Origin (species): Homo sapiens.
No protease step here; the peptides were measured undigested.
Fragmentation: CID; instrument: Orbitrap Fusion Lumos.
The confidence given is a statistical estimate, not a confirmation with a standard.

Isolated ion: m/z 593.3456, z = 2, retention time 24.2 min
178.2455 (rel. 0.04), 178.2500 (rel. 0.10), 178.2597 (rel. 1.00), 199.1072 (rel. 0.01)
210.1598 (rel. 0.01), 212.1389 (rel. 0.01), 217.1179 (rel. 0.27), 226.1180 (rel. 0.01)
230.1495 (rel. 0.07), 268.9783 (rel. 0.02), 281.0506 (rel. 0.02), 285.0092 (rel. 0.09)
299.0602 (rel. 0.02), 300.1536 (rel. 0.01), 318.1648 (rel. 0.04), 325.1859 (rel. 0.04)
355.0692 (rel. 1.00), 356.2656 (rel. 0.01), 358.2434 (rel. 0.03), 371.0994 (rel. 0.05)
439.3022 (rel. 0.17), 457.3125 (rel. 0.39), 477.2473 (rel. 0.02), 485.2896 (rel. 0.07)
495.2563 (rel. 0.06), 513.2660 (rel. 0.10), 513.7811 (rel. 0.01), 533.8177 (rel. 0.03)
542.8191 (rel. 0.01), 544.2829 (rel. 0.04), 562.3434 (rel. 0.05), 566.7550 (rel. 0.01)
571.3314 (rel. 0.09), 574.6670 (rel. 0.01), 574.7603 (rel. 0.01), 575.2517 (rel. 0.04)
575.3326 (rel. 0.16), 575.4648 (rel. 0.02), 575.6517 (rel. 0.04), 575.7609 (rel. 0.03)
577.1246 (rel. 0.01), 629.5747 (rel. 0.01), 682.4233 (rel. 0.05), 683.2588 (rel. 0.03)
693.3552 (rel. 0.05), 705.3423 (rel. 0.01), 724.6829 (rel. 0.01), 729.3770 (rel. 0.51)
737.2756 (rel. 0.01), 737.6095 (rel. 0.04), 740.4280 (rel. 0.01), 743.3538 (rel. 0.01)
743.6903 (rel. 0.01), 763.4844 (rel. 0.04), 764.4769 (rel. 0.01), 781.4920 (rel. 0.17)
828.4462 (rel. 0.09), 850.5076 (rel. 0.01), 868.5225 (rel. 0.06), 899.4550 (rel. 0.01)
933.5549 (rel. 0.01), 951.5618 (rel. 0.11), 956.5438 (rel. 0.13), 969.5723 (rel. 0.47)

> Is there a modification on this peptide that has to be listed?
Nope.

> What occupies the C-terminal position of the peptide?
Residue: threonine (T).

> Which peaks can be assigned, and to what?
217.1179: y2, 318.1648: y3, 729.3770: y7, 828.4462: y8, 956.5438: y9, 542.8191: y10(2+), 230.1495: b2, 358.2434: b3, 457.3125: b4, 682.4233: b6, 781.4920: b7, 868.5225: b8, 969.5723: b9, 485.2896: b9(2+), 533.8177: b10(2+), 199.1072: y2-H2O, 300.1536: y3-H2O, 212.1389: b2-H2O, 439.3022: b4-H2O, 763.4844: b7-H2O, 850.5076: b8-H2O, 951.5618: b9-H2O, 226.1180: int(PQ), 325.1859: int(VPQ), 356.2656: int(KKV), 513.2660: int(PQVST)

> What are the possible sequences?
TKKVPQVSTPT (confidence 0.99)

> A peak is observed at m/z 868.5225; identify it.
What appears at m/z 868.5225 is b8, namely the first 8 residues (TKKVPQVS), charge 1+.